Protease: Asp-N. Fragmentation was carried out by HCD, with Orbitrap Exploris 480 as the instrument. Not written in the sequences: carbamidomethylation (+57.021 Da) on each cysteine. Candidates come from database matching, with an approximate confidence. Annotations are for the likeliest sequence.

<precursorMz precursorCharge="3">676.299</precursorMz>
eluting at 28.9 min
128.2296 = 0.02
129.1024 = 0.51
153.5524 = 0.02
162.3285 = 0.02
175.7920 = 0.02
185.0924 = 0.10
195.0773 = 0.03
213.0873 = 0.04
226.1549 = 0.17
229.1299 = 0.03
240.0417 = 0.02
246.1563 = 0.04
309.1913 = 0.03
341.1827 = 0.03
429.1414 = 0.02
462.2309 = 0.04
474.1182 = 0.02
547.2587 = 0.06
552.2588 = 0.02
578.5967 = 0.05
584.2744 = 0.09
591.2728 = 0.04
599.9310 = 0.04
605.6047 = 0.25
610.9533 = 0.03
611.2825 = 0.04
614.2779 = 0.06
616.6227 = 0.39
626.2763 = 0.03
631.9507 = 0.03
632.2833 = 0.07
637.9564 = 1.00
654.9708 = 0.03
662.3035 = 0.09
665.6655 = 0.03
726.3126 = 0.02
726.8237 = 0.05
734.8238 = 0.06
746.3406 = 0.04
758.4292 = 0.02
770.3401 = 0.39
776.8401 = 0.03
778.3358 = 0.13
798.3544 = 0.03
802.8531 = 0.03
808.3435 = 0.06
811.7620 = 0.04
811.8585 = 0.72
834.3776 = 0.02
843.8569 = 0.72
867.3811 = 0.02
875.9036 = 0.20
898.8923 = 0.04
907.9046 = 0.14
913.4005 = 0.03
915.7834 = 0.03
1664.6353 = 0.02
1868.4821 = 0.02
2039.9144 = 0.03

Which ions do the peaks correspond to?
185.09 = a2, 195.08 = b2-H2O, 213.09 = b2, 229.13 = y2-NH3, 246.16 = y2, 341.18 = b3, 462.23 = y4, 547.26 = y9^2+, 591.27 = y5, 605.60 = y15^3+, 637.96 = y16^3+, 654.97 = precursor-CH4SO^3+, 662.30 = y11^2+, 726.82 = y12^2+, 770.34 = y13^2+, 811.86 = y14-CH4SO^2+, 843.86 = y14^2+, 875.90 = y15-CH4SO^2+, 898.89 = y15-H2O^2+, 907.90 = y15^2+

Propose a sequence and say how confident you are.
{"DPKM[Oxidation]SETERQSMESERA": 0.99}